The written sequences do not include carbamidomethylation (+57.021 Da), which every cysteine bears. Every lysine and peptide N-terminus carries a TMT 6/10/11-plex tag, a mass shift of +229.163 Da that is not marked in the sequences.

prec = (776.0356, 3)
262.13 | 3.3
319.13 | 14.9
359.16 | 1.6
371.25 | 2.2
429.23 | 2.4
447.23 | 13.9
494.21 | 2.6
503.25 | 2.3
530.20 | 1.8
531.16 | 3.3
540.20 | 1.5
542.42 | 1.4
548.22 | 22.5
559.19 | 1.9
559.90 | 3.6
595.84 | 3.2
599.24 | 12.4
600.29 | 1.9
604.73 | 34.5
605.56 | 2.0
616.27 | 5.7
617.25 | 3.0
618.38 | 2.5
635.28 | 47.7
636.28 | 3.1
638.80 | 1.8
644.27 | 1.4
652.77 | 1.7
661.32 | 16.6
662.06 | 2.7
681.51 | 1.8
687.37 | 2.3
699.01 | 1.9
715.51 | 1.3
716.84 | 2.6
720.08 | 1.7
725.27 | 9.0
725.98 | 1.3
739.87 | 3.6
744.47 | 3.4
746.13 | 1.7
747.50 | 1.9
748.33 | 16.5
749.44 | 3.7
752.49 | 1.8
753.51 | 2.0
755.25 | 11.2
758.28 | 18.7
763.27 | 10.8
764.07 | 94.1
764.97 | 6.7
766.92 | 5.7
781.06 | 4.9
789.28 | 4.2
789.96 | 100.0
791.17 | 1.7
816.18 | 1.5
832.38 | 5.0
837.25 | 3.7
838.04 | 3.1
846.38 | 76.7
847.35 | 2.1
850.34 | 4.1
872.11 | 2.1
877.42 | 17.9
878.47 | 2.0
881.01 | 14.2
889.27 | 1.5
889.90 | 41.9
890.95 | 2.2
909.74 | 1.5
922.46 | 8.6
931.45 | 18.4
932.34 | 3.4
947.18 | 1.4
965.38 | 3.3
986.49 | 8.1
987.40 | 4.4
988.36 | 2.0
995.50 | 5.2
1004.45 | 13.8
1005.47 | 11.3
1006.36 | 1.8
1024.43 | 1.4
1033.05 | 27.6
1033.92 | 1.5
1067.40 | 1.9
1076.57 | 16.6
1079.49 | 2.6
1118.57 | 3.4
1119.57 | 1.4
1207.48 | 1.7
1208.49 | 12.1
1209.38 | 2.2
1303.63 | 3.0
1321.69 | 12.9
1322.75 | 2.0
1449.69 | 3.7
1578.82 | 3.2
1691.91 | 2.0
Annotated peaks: 262.13 -> y2 +SR | 319.13 -> y3 +G | 447.23 -> y4 +Q | 548.22 -> y5 +T | 635.28 -> y6 +S | 748.33 -> y7 +L | 877.42 -> y8 +E | 503.25 -> y9^2 +Q | 1118.57 -> y10 +L | 559.90 -> y10^2 | 359.16 -> b1 +E | 616.27 -> b3 +QE | 763.27 -> b4 +F | 850.34 -> b5 +S | 965.38 -> b6 +D | 1079.49 -> b7 +N | 1208.49 -> b8 +E | 604.73 -> b8^2 | 1321.69 -> b9 +L | 661.32 -> b9^2 | 1449.69 -> b10 +Q | 725.27 -> b10^2 | 1578.82 -> b11 +E | 789.96 -> b11^2 | 1691.91 -> b12 +L | 846.38 -> b12^2 | 889.90 -> b13^2 +S | 1004.45 -> b15^2 +TQ | 1033.05 -> b16^2 +G | 1076.57 -> b17^2 +S | 429.23 -> y4-18 | 494.21 -> y9-18^2 | 599.24 -> b3-17 | 832.38 -> b5-18 | 1303.63 -> b9-18 | 881.01 -> b13-18^2 | 931.45 -> b14-18^2 | 995.50 -> b15-18^2 | 600.29 -> b3-17 isotope | 636.28 -> y6 isotope | 749.44 -> y7 isotope | 878.47 -> y8 isotope | 1119.57 -> y10 isotope | 1209.38 -> b8 isotope | 1322.75 -> b9 isotope
Sequence: EQEFSDNELQELSTQGSR
Confidence: very high
Molecular formula: C93[13C]4H153N26[15N]O39
Calculated monoisotopic mass: 2325.0924 Da
Explained intensity: 70%
Backbone bonds with an ion: 16 of 17
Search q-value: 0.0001
From protein: Clusterin (Clu, P05371)
Position in protein: 22-39
Taxon: Rattus norvegicus
Cleavage: one end was not made by the enzyme
Stretches of unproven order: Q2-E3

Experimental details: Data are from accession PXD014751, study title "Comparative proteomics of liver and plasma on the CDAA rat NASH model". Sample origin: Rattus norvegicus. The sample: strain: Han Wistar (RjHan:WI); time: 12 weeks on diet; diet: CDAA and CSAA animals mixed in one TMT plex. The protein sample was treated with trypsin for digestion. Spectra from Orbitrap Fusion Lumos, fragmentation method CID. Low-resolution MS/MS; allow 0.5 m/z on fragment masses.